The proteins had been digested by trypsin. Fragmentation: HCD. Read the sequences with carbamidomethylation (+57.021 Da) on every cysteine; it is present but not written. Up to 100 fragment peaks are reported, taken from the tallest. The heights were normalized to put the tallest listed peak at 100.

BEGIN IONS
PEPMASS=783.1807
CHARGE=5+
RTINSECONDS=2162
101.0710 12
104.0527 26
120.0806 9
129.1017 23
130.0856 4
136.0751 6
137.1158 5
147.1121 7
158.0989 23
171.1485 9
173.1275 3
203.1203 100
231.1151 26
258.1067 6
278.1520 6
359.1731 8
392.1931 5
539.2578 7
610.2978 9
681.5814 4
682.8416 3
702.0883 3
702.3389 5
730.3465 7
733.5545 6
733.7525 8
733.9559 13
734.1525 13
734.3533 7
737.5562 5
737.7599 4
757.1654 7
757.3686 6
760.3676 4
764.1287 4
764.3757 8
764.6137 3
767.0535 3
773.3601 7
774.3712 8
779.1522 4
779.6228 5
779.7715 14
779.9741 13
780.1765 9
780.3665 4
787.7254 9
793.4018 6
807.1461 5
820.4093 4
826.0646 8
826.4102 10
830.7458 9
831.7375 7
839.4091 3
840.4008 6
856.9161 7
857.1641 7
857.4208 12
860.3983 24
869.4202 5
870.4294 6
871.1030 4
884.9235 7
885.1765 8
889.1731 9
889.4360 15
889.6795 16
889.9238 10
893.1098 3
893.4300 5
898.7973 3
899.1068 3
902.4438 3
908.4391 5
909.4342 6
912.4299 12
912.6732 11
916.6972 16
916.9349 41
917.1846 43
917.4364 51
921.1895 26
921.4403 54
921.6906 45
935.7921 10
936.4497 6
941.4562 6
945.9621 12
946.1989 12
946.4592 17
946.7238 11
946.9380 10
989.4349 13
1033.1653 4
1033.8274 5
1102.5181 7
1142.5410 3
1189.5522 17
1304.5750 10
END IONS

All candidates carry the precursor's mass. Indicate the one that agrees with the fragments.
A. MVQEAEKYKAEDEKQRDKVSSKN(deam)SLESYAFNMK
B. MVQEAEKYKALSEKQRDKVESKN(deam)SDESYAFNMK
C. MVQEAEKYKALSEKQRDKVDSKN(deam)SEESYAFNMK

MVQEAEKYKAEDEKQRDKVSSKN(deam)SLESYAFNMK, labeled A.

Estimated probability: 95%
Fragment annotation: 203.1203: a(2), 231.1151: b(2), 104.0527: M immonium, 860.3983: y(7), 129.1017: y(1)-H2O, 1189.5522: y(10), 779.7715: prec-NH3(5+), 779.9741: prec-NH3(5+) iso1, 989.4349: y(8), 101.0710: Q immonium, 1304.5750: y(11), 935.7921: y(24)(3+), 780.1765: prec-NH3(5+) iso2, 120.0806: F immonium, 787.7254: y(20)(3+), 610.2978: y(5), 830.7458: y(21)(3+), 359.1731: b(3), 147.1121: y(1), 1102.5181: y(9), 773.3601: y(6), 539.2578: y(4), 136.0751: Y immonium, 840.4008: b(14)(2+), 278.1520: y(2), 908.4391: b(23)(3+), 702.3389: y(18)(3+), 392.1931: y(3), 130.0856: y(1)-NH3